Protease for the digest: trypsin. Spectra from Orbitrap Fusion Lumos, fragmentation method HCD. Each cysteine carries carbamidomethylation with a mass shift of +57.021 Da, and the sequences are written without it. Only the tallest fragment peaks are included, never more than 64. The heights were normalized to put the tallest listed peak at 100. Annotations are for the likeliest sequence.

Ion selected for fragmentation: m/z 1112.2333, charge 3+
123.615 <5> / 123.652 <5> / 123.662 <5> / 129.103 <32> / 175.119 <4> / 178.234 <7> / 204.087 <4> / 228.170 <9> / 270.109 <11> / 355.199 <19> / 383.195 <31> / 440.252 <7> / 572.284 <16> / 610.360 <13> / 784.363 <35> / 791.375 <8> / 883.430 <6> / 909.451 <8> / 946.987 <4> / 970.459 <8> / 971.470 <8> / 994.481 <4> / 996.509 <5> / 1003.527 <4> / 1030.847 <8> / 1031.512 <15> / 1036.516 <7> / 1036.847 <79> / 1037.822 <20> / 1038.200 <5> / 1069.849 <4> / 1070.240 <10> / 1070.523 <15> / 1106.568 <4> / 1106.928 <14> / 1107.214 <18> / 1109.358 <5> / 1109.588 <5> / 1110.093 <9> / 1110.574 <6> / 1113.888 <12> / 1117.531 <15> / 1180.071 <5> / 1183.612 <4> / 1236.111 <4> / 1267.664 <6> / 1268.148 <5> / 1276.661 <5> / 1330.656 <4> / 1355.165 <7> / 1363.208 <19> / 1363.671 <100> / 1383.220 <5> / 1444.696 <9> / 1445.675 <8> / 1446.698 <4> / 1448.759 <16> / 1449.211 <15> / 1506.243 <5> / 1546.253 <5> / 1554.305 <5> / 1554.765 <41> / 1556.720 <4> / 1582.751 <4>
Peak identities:
ion	m/z
y6	784.36
y4	572.28
y9	1117.53
b6	610.36
b2	228.17
b20++ iso1	1110.09
y12	1444.70
y8 iso1	971.47
y13++	791.38
y8	970.46
y27+++	1036.52
b4	440.25
b23-NH3++	1267.66
y7	883.43
b20++	1109.59
precursor-NH3+++	1106.57
y11	1330.66
y1	175.12
Leading candidate: KVPDGLPSALEQLYLEHNNVFSVPDSYFR
Certainty: fairly high
Modified residues: none | Chemical formula: C153H228N38O46 | Theoretical neutral mass: 3333.6670 Da | Precursor error: +3.3 ppm | Bond coverage: 12 of 28 | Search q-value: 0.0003 | Order not shown by the fragments: K1-V2, P3-D4, G5-L6, P7-E16, N19-V20, P24-D25, S26-F28